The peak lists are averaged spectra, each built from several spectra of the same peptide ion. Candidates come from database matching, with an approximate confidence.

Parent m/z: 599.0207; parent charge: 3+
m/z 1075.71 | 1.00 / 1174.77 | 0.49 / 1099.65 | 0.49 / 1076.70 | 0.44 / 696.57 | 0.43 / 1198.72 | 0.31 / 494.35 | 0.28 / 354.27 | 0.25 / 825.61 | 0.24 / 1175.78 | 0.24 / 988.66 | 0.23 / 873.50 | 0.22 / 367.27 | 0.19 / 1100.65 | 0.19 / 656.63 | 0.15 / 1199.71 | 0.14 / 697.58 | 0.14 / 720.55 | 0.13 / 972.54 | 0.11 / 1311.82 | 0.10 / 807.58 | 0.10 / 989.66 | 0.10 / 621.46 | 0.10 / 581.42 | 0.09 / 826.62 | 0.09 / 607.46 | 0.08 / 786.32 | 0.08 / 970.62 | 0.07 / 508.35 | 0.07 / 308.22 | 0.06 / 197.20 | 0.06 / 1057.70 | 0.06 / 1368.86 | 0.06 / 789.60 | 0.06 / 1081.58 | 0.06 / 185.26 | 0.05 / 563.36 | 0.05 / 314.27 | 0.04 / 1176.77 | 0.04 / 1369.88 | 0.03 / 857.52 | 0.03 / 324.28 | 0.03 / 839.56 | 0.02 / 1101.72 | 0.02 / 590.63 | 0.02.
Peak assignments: 314.27: b3+ | 354.27: y3-NH3+ | 621.46: b6+ | 656.63: y11++ or b12++ | 696.57: y6+ | 697.58: y6+ iso1 | 720.55: b7+ | 789.60: b8-H2O+ | 807.58: b8+ | 825.61: y7+ | 826.62: y7+ iso1 | 970.62: b9+ | 988.66: y8+ | 989.66: y8+ iso1 | 1057.70: y9-H2O+ | 1075.71: y9+ | 1076.70: y9+ iso1 | 1081.58: b10-H2O+ | 1099.65: b10+ | 1100.65: b10+ iso1 | 1174.77: y10+ | 1175.78: y10+ iso1 | 1198.72: b11+ | 1199.71: b11+ iso1 | 1311.82: y11+ or b12+ | 1368.86: y12+ | 1369.88: y12+ iso1
Shortlist:
#1 ILSLGHVSYEVLLPVR | confident
PTMs: none
Explained intensity: 79%
Bonds covered: 8 of 15
Order not shown by the fragments: I1-S3, G5-H6, L12-R16

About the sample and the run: Organism of origin: Zea mays. Peptides were fragmented with HCD. MS2 resolution: low (0.5 m/z tolerance).